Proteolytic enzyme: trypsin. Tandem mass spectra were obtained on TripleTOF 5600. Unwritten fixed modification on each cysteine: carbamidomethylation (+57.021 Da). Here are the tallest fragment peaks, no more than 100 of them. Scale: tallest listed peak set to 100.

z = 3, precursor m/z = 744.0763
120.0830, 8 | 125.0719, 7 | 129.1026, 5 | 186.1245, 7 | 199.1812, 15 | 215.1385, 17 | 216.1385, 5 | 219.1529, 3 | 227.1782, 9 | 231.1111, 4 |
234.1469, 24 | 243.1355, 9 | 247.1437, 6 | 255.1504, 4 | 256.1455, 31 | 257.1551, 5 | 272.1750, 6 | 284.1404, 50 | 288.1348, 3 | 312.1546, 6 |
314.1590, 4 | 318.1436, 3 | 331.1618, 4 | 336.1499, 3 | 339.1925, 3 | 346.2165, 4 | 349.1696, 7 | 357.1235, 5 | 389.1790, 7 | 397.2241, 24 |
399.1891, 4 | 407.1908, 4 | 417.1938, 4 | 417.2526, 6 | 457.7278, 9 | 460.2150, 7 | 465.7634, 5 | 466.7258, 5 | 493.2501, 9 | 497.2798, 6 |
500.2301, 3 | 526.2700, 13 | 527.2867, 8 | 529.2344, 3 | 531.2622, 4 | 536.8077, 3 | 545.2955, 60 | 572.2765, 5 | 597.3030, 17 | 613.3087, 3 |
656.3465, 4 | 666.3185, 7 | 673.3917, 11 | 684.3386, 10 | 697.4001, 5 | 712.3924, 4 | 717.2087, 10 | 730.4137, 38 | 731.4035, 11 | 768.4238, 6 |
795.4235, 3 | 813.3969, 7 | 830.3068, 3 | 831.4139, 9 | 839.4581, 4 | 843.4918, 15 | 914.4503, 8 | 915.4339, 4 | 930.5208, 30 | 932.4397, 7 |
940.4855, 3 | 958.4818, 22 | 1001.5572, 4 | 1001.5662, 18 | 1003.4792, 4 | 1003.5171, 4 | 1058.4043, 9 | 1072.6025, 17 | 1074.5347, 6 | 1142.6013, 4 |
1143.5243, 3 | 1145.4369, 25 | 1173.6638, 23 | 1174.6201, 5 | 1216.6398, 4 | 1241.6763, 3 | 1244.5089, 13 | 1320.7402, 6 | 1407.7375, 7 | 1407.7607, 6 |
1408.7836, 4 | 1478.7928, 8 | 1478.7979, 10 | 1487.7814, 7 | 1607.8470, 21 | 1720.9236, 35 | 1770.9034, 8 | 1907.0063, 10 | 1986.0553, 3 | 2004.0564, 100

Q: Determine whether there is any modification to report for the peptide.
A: None to report.

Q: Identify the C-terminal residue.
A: That is lysine (K).

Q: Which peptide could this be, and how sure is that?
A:
1. LLPWLEASFTAASLGKPVDSK	0.99

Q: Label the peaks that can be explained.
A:
* 120.0830 = immonium F
* 129.1026 = y(1)-H2O
* 186.1245 = internal-GK
* 199.1812 = a(2)
* 215.1385 = internal-LE-CO
* 216.1385 = y(2)-H2O
* 227.1782 = b(2)
* 234.1469 = y(2)
* 243.1355 = internal-LE
* 256.1455 = internal-PW-CO
* 284.1404 = internal-PW
* 312.1546 = internal-PVD
* 331.1618 = y(3)-H2O
* 349.1696 = y(3)
* 397.2241 = internal-LPW
* 399.1891 = internal-PVDS
* 465.7634 = y(9)(2+)
* 526.2700 = internal-PWLE
* 527.2867 = y(5)-H2O
* 536.8077 = y(11)(2+)
* 545.2955 = y(5)
* 597.3030 = internal-PWLEA
* 673.3917 = y(6)
* 684.3386 = internal-PWLEAS
* 712.3924 = y(7)-H2O
* 730.4137 = y(7)
* 795.4235 = y(16)-H2O(2+)
* 843.4918 = y(8)
* 930.5208 = y(9)
* 1001.5662 = y(10)
* 1072.6025 = y(11)
* 1173.6638 = y(12)
* 1320.7402 = y(13)
* 1407.7375 = y(14)
* 1478.7928 = y(15)
* 1607.8470 = y(16)
* 1720.9236 = y(17)
* 1907.0063 = y(18)
* 1986.0553 = y(19)-H2O
* 2004.0564 = y(19)